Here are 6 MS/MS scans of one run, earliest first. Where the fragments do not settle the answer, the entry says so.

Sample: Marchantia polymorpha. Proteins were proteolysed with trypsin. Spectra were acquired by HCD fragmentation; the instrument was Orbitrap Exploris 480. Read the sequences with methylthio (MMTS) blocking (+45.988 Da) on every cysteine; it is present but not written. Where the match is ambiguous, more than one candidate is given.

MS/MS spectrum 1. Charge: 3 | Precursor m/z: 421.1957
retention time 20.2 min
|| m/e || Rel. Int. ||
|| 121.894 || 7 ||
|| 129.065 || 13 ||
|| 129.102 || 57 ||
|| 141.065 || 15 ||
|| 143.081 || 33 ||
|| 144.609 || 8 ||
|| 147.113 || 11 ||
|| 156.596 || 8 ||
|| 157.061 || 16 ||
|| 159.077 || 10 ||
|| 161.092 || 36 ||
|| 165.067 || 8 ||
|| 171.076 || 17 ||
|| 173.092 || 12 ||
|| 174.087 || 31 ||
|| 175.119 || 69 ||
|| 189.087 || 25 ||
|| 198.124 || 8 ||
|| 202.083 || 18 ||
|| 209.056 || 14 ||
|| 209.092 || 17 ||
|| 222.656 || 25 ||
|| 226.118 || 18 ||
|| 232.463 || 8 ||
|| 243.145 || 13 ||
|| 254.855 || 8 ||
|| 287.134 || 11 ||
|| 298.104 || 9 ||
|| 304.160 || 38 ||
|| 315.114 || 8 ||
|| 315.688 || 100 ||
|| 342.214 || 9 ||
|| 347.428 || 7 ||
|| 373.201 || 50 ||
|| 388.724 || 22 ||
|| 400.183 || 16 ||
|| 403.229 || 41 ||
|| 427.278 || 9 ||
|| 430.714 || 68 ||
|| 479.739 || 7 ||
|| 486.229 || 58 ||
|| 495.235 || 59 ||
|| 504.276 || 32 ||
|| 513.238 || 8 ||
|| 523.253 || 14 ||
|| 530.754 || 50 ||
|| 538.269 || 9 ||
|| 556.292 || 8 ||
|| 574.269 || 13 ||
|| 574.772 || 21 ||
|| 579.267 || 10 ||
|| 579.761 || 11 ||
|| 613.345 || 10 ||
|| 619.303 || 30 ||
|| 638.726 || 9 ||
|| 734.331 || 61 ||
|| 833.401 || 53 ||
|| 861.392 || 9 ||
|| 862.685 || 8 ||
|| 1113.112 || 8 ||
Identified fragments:
- 315.688: y5 2+
- 175.119: y1
- 430.714: y7 2+
- 495.235: y8 2+
- 486.229: y8-H2O 2+
- 530.754: y9 2+
- 373.201: y6 2+
- 174.087: a2
- 222.656: y3 2+
- 202.083: b2
- 141.065: int(SA-H2O)
- 574.269: y10 2+
- 613.345: y5-NH3
- 159.077: int(SA)
- 427.278: y3-NH3
Ranking:
  NSAEDDGEIRR | very strong
Intensity explained: 42%
Bond coverage: 8 of 10
Likely also present: STNKVDDTVER/3 at m/z 421.88, with b2 189.087, y2 304.160, y3 403.229, y4 504.276, y5 619.303, y6 734.331, y7 833.401, b8 861.392

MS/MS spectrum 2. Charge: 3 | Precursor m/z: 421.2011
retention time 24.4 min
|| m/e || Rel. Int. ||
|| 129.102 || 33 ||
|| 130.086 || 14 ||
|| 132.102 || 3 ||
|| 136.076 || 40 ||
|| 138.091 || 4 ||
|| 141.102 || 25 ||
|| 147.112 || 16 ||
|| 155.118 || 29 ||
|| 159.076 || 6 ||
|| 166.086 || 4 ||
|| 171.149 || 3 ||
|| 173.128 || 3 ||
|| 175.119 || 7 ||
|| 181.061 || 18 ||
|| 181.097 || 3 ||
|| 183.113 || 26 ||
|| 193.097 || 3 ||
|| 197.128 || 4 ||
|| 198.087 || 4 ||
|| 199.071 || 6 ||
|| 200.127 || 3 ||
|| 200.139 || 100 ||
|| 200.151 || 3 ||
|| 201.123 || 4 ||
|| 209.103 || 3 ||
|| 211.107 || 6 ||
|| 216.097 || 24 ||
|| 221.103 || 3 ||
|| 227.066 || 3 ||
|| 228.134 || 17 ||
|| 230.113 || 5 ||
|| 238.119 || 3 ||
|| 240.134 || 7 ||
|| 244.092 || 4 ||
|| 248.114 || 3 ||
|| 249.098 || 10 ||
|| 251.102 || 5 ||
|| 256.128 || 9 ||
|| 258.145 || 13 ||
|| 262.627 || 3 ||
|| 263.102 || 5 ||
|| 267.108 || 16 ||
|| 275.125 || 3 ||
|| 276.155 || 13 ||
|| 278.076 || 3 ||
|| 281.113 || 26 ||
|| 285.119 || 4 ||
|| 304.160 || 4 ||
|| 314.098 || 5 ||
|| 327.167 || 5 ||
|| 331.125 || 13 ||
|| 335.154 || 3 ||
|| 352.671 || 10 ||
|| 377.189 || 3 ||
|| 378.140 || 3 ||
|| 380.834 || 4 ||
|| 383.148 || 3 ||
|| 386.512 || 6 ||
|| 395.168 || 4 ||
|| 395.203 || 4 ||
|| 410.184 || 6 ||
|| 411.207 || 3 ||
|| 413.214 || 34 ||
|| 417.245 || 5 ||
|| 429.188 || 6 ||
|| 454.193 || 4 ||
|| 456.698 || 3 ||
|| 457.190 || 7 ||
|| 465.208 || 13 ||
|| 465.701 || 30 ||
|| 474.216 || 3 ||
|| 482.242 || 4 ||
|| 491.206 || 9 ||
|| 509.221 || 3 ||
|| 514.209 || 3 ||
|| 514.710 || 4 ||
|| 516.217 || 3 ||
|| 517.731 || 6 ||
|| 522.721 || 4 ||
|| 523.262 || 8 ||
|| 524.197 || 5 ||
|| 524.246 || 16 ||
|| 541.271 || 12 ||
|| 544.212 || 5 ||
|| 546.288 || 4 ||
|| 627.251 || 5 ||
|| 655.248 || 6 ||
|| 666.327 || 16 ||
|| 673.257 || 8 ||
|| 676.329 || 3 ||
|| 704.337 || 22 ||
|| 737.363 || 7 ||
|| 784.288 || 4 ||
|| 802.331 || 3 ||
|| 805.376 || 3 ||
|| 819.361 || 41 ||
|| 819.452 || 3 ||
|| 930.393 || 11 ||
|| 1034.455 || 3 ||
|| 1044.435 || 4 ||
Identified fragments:
- 200.139: a2
- 819.361: y6
- 136.076: imm. Y
- 413.214: y3
- 129.102: y1-H2O
- 465.701: y7-NH3 2+
- 183.113: int(IS-H2O)
- 216.097: int(SQ)
- 704.337: y5
- 228.134: b2
- 147.112: y1
- 267.108: int(HE)
- 524.246: y4-NH3
- 130.086: y1-NH3
- 331.125: int(SQD)
- 465.208: y7-H2O 2+
- 276.155: y2
- 258.145: y2-H2O
- 541.271: y4
- 930.393: y7-NH3
- 352.671: y5 2+
- 249.098: int(HE-H2O)
- 523.262: y4-H2O
- 410.184: y6 2+
- 517.731: y8 2+
- 429.188: int(YQH)
- 211.107: b2-NH3
- 544.212: int(DYQH)
- 395.203: y3-H2O
- 201.123: int(IS)
- 198.087: int(SQ-H2O)
- 395.168: int(QHE)
- 244.092: int(QD)
- 1034.455: y8
- 509.221: y8-NH3 2+
- 802.331: y6-NH3
- 474.216: y7 2+
- 173.128: int(IS-CO)
- 262.627: y4-NH3 2+
Ranking:
  NISQDYQHEK | strong
Intensity explained: 63%
Bond coverage: 8 of 9

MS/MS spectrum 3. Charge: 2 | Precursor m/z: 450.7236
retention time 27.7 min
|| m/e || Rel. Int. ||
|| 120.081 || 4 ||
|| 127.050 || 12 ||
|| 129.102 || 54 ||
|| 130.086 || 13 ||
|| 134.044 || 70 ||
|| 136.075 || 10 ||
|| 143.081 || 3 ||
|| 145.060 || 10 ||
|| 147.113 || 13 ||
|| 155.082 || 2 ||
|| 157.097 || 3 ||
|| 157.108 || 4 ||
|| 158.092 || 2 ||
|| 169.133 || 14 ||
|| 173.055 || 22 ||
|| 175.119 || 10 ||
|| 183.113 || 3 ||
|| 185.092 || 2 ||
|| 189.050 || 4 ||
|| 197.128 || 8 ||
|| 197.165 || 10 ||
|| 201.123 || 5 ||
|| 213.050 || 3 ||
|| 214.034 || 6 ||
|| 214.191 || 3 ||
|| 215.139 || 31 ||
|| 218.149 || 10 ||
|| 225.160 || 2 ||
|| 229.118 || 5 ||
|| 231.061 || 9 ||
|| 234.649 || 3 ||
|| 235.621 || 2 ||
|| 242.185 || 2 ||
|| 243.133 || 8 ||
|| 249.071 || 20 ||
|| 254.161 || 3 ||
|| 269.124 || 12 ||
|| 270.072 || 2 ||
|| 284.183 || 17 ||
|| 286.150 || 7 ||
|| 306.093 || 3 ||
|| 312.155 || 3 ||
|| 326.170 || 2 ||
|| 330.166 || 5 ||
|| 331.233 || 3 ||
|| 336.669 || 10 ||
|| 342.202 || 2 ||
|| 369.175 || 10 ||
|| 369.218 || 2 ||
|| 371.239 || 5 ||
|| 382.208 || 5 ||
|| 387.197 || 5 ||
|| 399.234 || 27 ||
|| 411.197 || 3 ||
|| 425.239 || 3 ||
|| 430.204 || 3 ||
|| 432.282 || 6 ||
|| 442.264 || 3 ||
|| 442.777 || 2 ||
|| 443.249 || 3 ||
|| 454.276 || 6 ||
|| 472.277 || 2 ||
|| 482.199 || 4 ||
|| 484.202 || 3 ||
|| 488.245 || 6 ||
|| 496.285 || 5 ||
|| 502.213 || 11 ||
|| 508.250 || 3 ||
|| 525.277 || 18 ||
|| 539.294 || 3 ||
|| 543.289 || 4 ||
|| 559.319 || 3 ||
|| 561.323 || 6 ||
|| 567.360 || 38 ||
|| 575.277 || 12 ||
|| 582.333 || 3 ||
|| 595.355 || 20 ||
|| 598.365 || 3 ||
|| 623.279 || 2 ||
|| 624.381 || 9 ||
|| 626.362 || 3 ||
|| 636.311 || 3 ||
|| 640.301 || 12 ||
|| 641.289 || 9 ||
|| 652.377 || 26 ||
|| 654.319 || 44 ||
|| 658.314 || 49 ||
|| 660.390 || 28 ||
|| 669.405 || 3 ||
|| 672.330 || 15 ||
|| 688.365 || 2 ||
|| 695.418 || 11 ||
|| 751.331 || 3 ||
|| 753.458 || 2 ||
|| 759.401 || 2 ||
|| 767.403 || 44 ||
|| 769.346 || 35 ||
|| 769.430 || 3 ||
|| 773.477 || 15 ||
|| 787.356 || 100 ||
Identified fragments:
- 787.356: y7
- 654.319: y6-H2O
- 769.346: y7-H2O
- 672.330: y6
- 575.277: y5
- 336.669: y6 2+
- 175.119: y1
- 488.245: y4
- 229.118: b2
- 387.197: y3
- 201.123: a2
- 157.108: y1-H2O
- 326.170: b3
- 235.621: y4-H2O 2+
- 158.092: y1-NH3
Ranking:
  LDPSTPDR | strong
Intensity explained: 23%
Bond coverage: 6 of 7
Likely also present: KIVETLAK/2 at m/z 451.29, with y1 147.113, y2 218.149, b2 242.185, y3 331.233, y4 432.282, y5 561.323, y6 660.390, y7 773.477

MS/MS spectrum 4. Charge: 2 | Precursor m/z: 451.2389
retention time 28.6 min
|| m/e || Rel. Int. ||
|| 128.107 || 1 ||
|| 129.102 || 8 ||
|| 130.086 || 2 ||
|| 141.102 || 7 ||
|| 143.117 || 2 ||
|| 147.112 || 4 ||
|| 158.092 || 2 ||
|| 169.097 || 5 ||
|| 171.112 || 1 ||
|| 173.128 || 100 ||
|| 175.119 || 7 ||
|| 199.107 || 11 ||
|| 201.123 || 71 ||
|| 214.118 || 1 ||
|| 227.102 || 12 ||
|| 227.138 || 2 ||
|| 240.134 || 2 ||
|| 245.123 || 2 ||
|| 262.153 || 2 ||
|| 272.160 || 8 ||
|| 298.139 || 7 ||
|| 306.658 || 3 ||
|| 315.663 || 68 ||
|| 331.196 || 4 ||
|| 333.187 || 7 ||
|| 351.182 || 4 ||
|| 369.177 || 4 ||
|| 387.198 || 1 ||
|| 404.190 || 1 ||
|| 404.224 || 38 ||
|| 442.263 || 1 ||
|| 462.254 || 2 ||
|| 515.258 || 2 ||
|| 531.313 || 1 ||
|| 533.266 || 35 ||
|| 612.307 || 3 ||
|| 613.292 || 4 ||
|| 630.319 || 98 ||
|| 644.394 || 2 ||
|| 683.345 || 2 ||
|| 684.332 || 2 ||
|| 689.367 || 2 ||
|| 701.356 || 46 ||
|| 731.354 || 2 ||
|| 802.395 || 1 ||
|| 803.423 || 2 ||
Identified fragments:
- 173.128: a2
- 630.319: y5
- 201.123: b2
- 315.663: y5 2+
- 701.356: y6
- 533.266: y4
- 272.160: b3
- 129.102: y1-H2O
- 141.102: int(AP-CO)
- 169.097: int(AP)
- 613.292: y5-NH3
- 147.112: y1
- 351.182: y6 2+
- 612.307: y5-H2O
- 306.658: y5-H2O 2+
- 515.258: y4-H2O
- 130.086: y1-NH3
- 240.134: int(APA)
- 684.332: y6-NH3
- 683.345: y6-H2O
Ranking:
  SLAPAWEK | weak

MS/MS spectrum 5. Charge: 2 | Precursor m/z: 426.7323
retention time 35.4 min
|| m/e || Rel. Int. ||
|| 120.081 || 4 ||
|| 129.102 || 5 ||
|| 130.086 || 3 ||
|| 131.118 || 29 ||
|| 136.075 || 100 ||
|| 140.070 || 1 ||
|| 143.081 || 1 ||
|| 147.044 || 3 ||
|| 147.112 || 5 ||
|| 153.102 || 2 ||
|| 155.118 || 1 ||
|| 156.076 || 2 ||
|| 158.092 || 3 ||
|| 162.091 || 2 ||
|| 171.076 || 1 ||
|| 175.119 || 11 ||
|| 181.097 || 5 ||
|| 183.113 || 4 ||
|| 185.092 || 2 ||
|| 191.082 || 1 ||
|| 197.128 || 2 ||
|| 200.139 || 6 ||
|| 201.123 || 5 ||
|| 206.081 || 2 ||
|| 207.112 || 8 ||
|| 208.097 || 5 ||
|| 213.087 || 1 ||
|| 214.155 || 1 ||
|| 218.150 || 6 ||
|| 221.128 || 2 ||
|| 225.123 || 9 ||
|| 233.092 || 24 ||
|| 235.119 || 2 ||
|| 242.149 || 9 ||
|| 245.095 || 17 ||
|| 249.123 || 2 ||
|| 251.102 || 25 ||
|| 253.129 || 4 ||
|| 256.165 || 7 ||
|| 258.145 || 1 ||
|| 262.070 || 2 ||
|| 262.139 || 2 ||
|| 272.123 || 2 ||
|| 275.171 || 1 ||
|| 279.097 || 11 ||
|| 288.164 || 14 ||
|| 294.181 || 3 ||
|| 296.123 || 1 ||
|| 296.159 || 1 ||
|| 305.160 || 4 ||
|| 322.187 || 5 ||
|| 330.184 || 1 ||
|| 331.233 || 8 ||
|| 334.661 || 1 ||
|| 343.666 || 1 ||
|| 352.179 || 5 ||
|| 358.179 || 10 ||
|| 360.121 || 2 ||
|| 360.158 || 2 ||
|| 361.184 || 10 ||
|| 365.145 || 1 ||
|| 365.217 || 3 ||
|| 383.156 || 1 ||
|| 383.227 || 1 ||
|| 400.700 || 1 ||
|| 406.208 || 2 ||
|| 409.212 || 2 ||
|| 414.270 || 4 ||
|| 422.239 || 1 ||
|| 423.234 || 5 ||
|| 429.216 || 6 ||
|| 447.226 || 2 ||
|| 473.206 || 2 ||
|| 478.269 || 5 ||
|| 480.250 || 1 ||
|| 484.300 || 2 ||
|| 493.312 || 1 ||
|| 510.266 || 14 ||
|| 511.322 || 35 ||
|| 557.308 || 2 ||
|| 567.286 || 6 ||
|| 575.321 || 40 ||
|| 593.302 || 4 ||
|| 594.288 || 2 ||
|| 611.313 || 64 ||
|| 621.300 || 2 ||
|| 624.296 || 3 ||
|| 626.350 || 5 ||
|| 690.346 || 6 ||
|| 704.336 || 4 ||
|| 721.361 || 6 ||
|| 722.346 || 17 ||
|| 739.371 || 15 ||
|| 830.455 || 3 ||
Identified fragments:
- 611.313: y5
- 722.346: y6-NH3
- 739.371: y6
- 510.266: y4
- 175.119: y1
- 361.184: y6-H2O 2+
- 242.149: b2
- 225.123: b2-NH3
- 721.361: y6-H2O
- 423.234: y3
- 322.187: y2
- 305.160: y2-NH3
- 593.302: y5-H2O
- 120.081: imm. F
- 158.092: y1-NH3
- 594.288: y5-NH3
- 406.208: y3-NH3
- 214.155: a2
Ranking:
  LQTSTFR | very strong
Intensity explained: 28%
Bond coverage: 6 of 6
Protein match: P-type Ca(2+) transporter (AXG93_2139s1060, A0A176WLQ4)

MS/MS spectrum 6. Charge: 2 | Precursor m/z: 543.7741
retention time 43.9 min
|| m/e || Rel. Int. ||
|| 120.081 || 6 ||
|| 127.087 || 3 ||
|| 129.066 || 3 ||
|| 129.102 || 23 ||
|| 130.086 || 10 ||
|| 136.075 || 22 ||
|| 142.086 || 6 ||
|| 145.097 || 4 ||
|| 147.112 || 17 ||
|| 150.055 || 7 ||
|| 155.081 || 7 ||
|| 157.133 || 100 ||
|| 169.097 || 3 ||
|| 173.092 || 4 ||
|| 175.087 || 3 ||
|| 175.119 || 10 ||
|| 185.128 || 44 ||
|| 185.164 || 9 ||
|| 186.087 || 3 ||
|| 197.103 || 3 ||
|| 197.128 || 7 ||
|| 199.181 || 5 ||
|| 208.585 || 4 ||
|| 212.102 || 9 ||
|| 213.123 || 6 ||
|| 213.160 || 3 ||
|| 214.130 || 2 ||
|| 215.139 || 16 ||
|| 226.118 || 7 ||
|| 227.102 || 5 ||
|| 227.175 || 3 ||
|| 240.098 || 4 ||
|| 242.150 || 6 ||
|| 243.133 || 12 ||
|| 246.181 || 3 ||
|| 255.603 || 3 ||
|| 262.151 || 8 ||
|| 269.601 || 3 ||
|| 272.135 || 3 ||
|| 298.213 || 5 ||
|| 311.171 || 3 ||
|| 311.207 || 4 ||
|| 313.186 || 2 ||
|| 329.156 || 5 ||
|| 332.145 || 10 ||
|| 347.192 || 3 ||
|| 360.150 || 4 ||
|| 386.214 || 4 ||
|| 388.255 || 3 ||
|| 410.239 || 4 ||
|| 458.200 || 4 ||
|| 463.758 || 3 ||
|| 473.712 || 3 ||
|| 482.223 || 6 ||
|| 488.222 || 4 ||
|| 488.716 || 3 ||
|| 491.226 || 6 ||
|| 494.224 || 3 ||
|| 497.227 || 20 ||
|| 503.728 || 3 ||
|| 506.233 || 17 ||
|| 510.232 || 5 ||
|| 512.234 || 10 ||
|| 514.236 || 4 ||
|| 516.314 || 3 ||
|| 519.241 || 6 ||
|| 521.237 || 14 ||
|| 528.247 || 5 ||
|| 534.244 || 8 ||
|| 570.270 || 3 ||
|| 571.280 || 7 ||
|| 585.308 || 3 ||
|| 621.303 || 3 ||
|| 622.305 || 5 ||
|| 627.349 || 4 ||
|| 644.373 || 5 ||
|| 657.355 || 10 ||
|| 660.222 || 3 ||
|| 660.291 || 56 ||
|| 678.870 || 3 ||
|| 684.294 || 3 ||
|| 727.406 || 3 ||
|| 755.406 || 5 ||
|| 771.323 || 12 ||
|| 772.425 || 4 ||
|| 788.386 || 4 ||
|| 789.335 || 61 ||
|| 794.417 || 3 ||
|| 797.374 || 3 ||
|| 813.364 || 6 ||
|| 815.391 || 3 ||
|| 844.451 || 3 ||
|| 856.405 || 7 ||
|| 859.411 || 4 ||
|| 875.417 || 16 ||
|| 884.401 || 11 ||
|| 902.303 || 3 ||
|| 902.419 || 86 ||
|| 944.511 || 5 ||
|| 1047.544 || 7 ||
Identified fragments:
- 157.133: a2
- 902.419: y8
- 789.335: y7
- 660.291: y6
- 185.128: b2
- 215.139: int(LE-CO)
- 243.133: int(LE)
- 771.323: y7-H2O
- 884.401: y8-H2O
- 332.145: y3
- 199.181: int(IL-CO)
- 329.156: int(DGR)
- 298.213: b3
- 755.406: b7
- 227.102: int(PE)
- 458.200: int(EDGR)
- 727.406: a7
- 227.175: int(IL)
- 214.130: int(GR)
Ranking:
  AILEDGRPES | weak